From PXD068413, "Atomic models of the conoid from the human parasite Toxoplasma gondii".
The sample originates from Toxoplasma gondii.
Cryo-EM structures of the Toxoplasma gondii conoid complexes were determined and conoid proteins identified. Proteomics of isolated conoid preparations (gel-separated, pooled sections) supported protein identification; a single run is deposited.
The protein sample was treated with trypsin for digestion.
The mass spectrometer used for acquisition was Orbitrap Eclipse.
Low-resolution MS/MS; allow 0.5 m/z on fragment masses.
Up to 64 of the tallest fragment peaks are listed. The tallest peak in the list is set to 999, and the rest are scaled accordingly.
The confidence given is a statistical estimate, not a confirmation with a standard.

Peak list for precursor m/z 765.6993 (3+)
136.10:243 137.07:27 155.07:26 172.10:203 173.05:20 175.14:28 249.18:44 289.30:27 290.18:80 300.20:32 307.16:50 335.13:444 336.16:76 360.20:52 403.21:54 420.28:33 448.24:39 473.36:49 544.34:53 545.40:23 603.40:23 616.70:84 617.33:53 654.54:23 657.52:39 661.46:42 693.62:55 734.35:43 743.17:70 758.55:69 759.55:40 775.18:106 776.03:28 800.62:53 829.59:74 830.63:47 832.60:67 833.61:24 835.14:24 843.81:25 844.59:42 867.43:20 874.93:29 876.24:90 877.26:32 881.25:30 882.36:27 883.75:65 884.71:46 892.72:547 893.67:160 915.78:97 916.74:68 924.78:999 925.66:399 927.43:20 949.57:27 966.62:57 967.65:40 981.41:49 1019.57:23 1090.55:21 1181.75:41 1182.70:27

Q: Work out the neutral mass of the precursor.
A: That works out to 2294.076 Da: (m/z − 1.00728) × 3.

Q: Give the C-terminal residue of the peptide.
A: It is arginine (R).

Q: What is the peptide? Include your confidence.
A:
- GNYIPSDYGM(+15.99)SQHATLALANR	0.99

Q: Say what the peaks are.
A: y1 = 175.14, y2 = 289.30, y3 = 360.20, y4 = 473.36, y5 = 544.34, y6 = 657.52, y7 = 758.55, y8 = 829.59, y9 = 966.62, y11 = 1181.75, y13^2+ = 693.62, y14^2+ = 775.18, y15^2+ = 832.60, y17^2+ = 924.78, y17^3+ = 616.70, b2 = 172.10, b3 = 335.13, b4 = 448.24, b2-17 = 155.07, a3 = 307.16, a4 = 420.28, y16^2+ or b16^2+ = 876.24, y17-18^2+ or y17-17^2+ = 915.78, imm. Y = 136.10, y7 M+1 = 759.55, y8 M+1 = 830.63, y9 M+1 = 967.65, y11 M+1 = 1182.70

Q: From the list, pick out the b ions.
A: b2, b3 and b4.

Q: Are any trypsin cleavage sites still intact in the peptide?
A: There are none.

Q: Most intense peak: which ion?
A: m/z 924.78: y17^2+, the last 17 residues (PSDYGMSQHATLALANR), charge 2+.

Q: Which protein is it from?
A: Uncharacterized protein (TGME49_246720, A0A125YIW9), residues 462 to 482.